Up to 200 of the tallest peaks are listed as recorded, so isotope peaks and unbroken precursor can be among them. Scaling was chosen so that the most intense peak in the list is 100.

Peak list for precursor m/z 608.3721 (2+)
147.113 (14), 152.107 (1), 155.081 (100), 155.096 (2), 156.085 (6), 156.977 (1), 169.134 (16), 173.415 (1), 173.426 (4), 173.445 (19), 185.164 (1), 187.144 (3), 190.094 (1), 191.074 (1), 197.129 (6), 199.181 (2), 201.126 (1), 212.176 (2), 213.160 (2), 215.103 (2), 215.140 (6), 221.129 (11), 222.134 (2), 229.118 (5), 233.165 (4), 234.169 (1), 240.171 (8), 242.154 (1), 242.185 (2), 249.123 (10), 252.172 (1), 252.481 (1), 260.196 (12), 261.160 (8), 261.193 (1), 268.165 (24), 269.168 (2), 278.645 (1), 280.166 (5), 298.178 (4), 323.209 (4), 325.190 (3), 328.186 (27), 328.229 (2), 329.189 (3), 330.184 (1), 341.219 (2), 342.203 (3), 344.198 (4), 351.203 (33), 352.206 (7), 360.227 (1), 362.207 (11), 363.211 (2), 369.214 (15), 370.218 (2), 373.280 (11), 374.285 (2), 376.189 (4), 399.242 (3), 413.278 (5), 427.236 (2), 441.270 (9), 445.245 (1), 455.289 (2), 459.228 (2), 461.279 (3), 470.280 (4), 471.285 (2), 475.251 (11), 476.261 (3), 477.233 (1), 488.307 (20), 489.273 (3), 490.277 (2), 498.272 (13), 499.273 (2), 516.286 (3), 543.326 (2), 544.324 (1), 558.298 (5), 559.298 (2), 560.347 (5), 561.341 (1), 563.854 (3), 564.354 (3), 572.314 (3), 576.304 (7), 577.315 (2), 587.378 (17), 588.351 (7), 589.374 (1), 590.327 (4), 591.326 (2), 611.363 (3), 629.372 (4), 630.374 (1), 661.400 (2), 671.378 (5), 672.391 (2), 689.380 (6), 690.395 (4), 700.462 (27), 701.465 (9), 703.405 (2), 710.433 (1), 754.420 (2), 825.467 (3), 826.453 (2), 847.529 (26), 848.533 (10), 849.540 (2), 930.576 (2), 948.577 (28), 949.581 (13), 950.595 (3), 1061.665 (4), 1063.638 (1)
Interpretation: (+26)-AGLTFLVDLIK
Certainty: high, 90%
Other candidates: n/a
Modifications: an acetaldehyde adduct on the N-terminus; Monoisotopic mass: 1214.7275 Da; Precursor error: +1.8 ppm; Matched intensity: 73%; Cleavages seen: 9 of 10
Ion assignments: y1 at 147.113, b2 at 155.081, b2 M+1 at 156.085, int. LV-CO at 185.164, int. LT-CO at 187.144, int. LT-H2O at 197.129, int. LV at 213.160, int. VD at 215.103, int. LT at 215.140, int. TF-CO at 221.129, int. TF-CO M+1 at 222.134, int. DL at 229.118, int. FL-CO at 233.165, int. FL-CO M+1 at 234.169, a3 at 240.171, y2-H2O at 242.185, int. TF at 249.123, y2 at 260.196, int. FL at 261.160, b3 at 268.165, b3 M+1 at 269.168, int. LVD at 328.186, int. LVD M+1 at 329.189, a4 at 341.219, int. DLI at 342.203, int. LTF-H2O at 344.198, b4-H2O at 351.203, b4-H2O M+1 at 352.206, int. FLV at 360.227, int. LTF at 362.207, int. LTF M+1 at 363.211, b4 at 369.214, b4 M+1 at 370.218, y3 at 373.280, y3 M+1 at 374.285, int. LVDL at 441.270, int. TFLV at 461.279, y4 at 488.307, b5-H2O at 498.272, b5-H2O M+1 at 499.273, b5 at 516.286, y5 at 587.378, b6-H2O at 611.363, b6 at 629.372, b6 M+1 at 630.374, y6 at 700.462, y6 M+1 at 701.465, y7 at 847.529, y7 M+1 at 848.533, y7 M+2 at 849.540, y8-H2O at 930.576, y8 at 948.577, y8 M+1 at 949.581, y9 at 1061.665

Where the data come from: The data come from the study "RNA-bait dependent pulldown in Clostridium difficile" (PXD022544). organism=Clostridioides difficile 630. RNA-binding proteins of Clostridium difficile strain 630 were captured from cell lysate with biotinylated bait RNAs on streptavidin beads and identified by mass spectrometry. Digestion protease: trypsin. Instrument = Orbitrap Fusion; fragmentation = HCD.